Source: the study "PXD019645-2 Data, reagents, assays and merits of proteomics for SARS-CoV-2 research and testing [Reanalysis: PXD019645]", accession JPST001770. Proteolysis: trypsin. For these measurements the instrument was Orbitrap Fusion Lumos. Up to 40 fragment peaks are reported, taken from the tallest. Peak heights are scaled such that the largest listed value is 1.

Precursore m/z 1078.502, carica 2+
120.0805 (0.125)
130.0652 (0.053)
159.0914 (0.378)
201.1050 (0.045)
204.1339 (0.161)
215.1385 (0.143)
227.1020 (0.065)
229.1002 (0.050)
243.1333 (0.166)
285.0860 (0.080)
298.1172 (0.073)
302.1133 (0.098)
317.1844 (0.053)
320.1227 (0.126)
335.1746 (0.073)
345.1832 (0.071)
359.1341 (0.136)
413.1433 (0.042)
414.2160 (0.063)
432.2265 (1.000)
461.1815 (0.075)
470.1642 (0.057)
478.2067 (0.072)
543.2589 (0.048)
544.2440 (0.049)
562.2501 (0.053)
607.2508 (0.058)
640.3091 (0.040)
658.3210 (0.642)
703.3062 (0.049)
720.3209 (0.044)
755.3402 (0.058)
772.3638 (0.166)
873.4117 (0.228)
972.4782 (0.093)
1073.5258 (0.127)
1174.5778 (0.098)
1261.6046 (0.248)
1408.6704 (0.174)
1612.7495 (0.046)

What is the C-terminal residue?
Lysine (K).

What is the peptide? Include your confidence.
LEWDGFFSTTVTNPEPMGK
Assignment confidence: very high

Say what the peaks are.
204.1339 is y2 +GK, 335.1746 is y3 +M, 432.2265 is y4 +P, 658.3210 is y6 +PE, 772.3638 is y7 +N, 873.4117 is y8 +T, 972.4782 is y9 +V, 1073.5258 is y10 +T, 1174.5778 is y11 +T, 1261.6046 is y12 +S, 1408.6704 is y13 +F, 1612.7495 is y15 +GF, 243.1333 is b2 +LE, 544.2440 is b4 +WD, 414.2160 is y4-18, 543.2589 is y5-18, 640.3091 is y6-18, 755.3402 is y7-17, 215.1385 is a2, 201.1050 is PM-28 internal, 227.1020 is PE internal, 229.1002 is PM internal, 302.1133 is WD internal, 320.1227 is DGF internal, 359.1341 is WDG internal, 120.0805 is imm. F, 159.0914 is imm. W

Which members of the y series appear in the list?
y2, y3, y4, y6, y7, y8, y9, y10, y11, y12, y13 and y15.